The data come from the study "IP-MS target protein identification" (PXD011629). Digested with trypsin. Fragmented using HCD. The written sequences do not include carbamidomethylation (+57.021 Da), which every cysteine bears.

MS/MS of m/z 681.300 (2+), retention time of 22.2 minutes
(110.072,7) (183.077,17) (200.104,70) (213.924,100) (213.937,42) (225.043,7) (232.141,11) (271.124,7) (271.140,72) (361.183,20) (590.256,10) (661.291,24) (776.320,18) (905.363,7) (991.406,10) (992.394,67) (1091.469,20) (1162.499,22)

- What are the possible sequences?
  AQAVSEDAGGN[+0.9840]EGR
Probability correct: 98%
Next best: none found

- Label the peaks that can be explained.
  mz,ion
232.141,y2 +GR
361.183,y3 +E
590.256,y6 +GGN[+0.9840]
661.291,y7 +A
776.320,y8 +D
905.363,y9 +E
992.394,y10 +S
1091.469,y11 +V
1162.499,y12 +A
200.104,b2 +AQ
271.140,b3 +A
183.077,b2-NH3

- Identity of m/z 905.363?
  The ion y9 accounts for m/z 905.363: the last 9 residues (EDAGGNEGR), charge 1+.